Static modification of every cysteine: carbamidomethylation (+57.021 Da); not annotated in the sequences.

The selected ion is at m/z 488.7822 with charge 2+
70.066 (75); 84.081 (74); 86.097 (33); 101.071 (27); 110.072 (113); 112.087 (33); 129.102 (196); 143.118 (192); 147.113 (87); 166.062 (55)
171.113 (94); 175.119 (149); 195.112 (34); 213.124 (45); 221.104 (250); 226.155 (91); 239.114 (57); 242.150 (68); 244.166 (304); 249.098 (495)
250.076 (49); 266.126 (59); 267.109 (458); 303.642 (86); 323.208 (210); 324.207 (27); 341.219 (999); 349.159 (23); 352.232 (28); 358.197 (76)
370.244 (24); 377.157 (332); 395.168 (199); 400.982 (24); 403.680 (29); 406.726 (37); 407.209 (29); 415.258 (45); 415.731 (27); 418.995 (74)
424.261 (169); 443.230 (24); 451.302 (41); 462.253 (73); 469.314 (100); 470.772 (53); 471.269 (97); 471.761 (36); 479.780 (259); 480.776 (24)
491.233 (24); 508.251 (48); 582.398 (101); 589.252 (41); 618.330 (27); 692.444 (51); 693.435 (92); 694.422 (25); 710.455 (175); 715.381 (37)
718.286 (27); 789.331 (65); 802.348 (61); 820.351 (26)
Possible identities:
1. EHQLKPPK 0.99
Modifications: none | Calculated monoisotopic mass: 975.5502 Da | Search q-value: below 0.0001 | Protein: Proteasome-associated ATPase (arc, Q0RLU1) | Measured neutral mass: 975.550 Da
Peak identities: 70.066 -> Imm-P; 84.081 -> Imm-K-NH3; 86.097 -> Imm-L/I; 101.071 -> Imm-Q; 110.072 -> Imm-H; 129.102 -> y1-H2O; 147.113 -> y1; 195.112 -> internal PP; 226.155 -> y2-H2O; 239.114 -> a2; 242.150 -> internal QL; 244.166 -> y2; 249.098 -> b2-H2O; 266.126 -> internal HQ; 267.109 -> b2; 323.208 -> y3-H2O; 341.219 -> y3; 358.197 -> b6-H2O++; 370.244 -> internal QLK; 377.157 -> b3-H2O; 395.168 -> b3; 406.726 -> b7-H2O++; 415.731 -> b7++; 424.261 -> y7++; 451.302 -> y4-H2O; 469.314 -> y4; 479.780 -> p-H2O++; 508.251 -> b4; 582.398 -> y5; 618.330 -> b5-H2O; 693.435 -> y6-NH3; 710.455 -> y6

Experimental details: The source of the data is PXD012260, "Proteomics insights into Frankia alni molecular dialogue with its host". This one is from Frankia alni ACN14a. Conditions of this sample: strain: ACN14a. The digest was prepared with trypsin. The mass spectrometer used for acquisition was Q Exactive.